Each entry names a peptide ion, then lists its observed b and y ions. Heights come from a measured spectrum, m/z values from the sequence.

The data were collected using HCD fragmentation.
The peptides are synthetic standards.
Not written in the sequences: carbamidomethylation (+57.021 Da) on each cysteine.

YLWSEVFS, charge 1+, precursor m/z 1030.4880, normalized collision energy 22
253.12:2% y2
277.15:4% b2
352.19:1% y3
463.23:16% b3
481.23:2% y4
550.27:10% b4
568.26:6% y5
679.31:42% b5
754.34:15% y6
778.38:100% b6
925.45:42% b7

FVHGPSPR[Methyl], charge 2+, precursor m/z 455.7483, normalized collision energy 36
189.13:5% y1
247.14:1% b2
286.19:3% y2
332.68:63% y6^2
373.22:2% y3
382.21:2% y7^2
384.20:11% b3
441.22:1% b4
470.27:42% y4
527.29:100% y5
664.35:24% y6

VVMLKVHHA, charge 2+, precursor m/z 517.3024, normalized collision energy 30
199.14:58% b2
227.11:36% y2
330.18:28% b3
352.71:7% y6^2
364.17:17% y3
418.23:78% y7^2
443.27:7% b4
463.24:15% y4
467.77:48% y8^2
472.78:16% b8^2
591.34:44% y5
704.42:32% y6
807.49:17% b7
835.46:100% y7
934.53:7% y8

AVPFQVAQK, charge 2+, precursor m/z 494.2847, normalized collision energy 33
147.11:17% y1
171.11:18% b2
275.17:5% y2
346.21:15% y3
360.71:2% y6^2
409.23:100% y7^2
445.28:16% y4
543.29:11% b5
573.34:32% y5
720.40:39% y6
817.46:34% y7

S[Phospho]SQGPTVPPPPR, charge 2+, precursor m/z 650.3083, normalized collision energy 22
369.22:2% y3
383.10:4% b3
430.75:2% y8^2
440.12:4% b4
459.26:1% y9^2
466.28:4% y4
523.29:3% y10^2
563.33:100% y5
662.40:3% y6
737.29:11% b7
860.50:9% y8
917.52:14% y9

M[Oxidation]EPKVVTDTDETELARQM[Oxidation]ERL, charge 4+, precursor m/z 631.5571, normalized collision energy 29
132.10:10% y1
277.09:13% b2
288.20:2% y2
350.69:1% b6^2
458.73:5% b8^2
460.24:8% y7^2
502.23:2% b4
509.25:4% b9^2
516.78:15% y8^2
566.76:7% b10^2
581.31:18% y9^2
601.30:10% b5
631.83:100% y10^2
692.34:3% y5
696.35:32% y11^2
700.37:10% b6
717.36:3% y18^3
749.71:10% y19^3
753.86:39% y12^2
804.39:26% y13^2
848.44:3% y6
861.90:18% y14^2
912.43:20% y15^2
916.44:5% b8
961.96:6% y16^2
1011.49:7% y17^2

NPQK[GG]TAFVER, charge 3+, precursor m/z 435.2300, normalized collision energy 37
175.12:69% y1
202.12:3% y3^2
212.10:4% b2
275.65:4% y4^2
304.16:49% y2
340.16:8% b3
403.23:94% y3
550.30:100% y4
595.32:4% y9^2
621.34:48% y5
722.38:30% y6
964.52:7% y7

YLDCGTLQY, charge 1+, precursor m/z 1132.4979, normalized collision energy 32
182.08:4% y1
277.15:73% b2
310.14:35% y2
392.18:100% b3
423.22:10% y3
552.21:18% b4
609.23:15% b5
710.28:47% b6
741.32:3% y6
823.37:12% b7
951.42:4% b8

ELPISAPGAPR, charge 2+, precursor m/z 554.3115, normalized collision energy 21
243.13:4% b2
272.17:1% y2
433.25:100% y9^2
497.28:12% y5
568.32:3% y6
655.35:7% y7
865.49:5% y9

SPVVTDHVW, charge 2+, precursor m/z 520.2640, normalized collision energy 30
185.09:79% b2
205.10:25% y1
284.16:73% b3
304.17:16% y2
368.68:41% b7^2
383.23:20% b4
418.22:9% b8^2
428.22:3% y7^2
441.22:15% y3
476.75:70% y8^2
484.28:4% b5
556.25:9% y4
599.30:7% b6
657.30:68% y5
736.36:29% b7
756.37:100% y6
835.43:12% b8
855.44:62% y7
952.49:5% y8

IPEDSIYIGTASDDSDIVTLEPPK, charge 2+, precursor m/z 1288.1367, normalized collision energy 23
147.11:1% y1
244.17:2% y2
340.19:3% b3
341.22:100% y3
455.21:12% b4
470.26:22% y4
542.25:14% b5
583.34:3% y5
655.33:28% b6
684.39:17% y6
783.46:6% y7
818.39:48% b7
896.55:5% y8
931.48:58% b8
960.98:1% y18^2
988.50:9% b9
1017.52:1% y19^2
1089.55:8% b10
1098.60:7% y10
1160.58:14% b11
1183.07:2% y22^2
1213.63:6% y11
1231.59:11% y23^2
1247.62:4% b12
1328.66:8% y12
1362.64:4% b13
1415.69:27% y13
1477.67:3% b14
1486.73:15% y14
1587.77:12% y15
1644.80:54% y16
1679.73:2% b16
1757.88:14% y17
1891.88:2% b18
1920.94:12% y18

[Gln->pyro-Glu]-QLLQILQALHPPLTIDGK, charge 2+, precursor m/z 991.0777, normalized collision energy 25
147.11:3% y1
204.13:44% y2
319.16:19% y3
338.21:6% b3
432.25:6% y4
466.27:31% b4
533.29:9% y5
579.35:41% b5
645.36:3% y12^2
692.43:22% b6
701.91:8% y13^2
743.43:5% y7
758.45:8% y14^2
820.49:4% b7
822.48:10% y15^2
840.48:100% y8
879.02:5% y16^2
891.53:30% b8
977.54:29% y9
1004.61:6% b9
1090.63:10% y10
1141.67:44% b10
1161.66:13% y11
1238.73:1% b11
1289.72:9% y12
1402.81:10% y13
1448.86:3% b13
1515.89:3% y14
1549.91:3% b14
1662.99:5% b15
1778.02:11% b16

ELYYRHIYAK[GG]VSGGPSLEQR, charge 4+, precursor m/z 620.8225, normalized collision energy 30
175.12:11% y1
243.13:16% b2
273.16:5% y4^2
303.18:43% y2
365.20:97% y6^2
393.71:20% y7^2
406.20:3% b3
422.22:3% y8^2
431.71:13% b6^2
432.22:69% y3
465.74:7% y9^2
484.59:3% b10^3
488.26:16% b7^2
502.60:13% y13^3
515.27:3% y10^2
540.29:3% y14^3
545.30:60% y4
546.62:5% b12^3
565.63:2% b13^3
569.79:8% b8^2
584.63:6% b14^3
605.31:29% b9^2
632.34:100% y5
636.34:11% y11^2
646.00:5% b16^3
671.86:10% y12^2
692.36:7% y17^3
725.36:9% b5
726.38:17% b10^2
729.39:74% y6
746.72:30% y18^3
753.39:22% y13^2
775.91:10% b11^2
784.41:6% y19^3
786.41:28% y7
809.93:3% y14^2
819.43:12% b12^2
843.43:45% y8
847.94:12% b13^2
862.42:34% b6
876.45:27% b14^2
930.46:55% y9
968.49:9% b16^2
975.50:13% b7
1029.53:17% y10
1138.57:6% b8
1209.61:7% b9

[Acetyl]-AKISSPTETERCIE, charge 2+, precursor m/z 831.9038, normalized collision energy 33
148.06:1% y1
242.15:36% b2
261.14:1% y2
355.23:46% b3
421.18:2% y3
442.27:13% b4
529.30:5% b5
567.76:3% y9^2
577.28:17% y4
701.84:2% b12^2
706.32:4% y5
758.38:2% b13^2
775.38:6% y13^2
807.37:16% y6
936.41:5% y7
1037.46:7% y8
1134.51:71% y9
1221.54:36% y10
1308.57:100% y11
1421.66:24% y12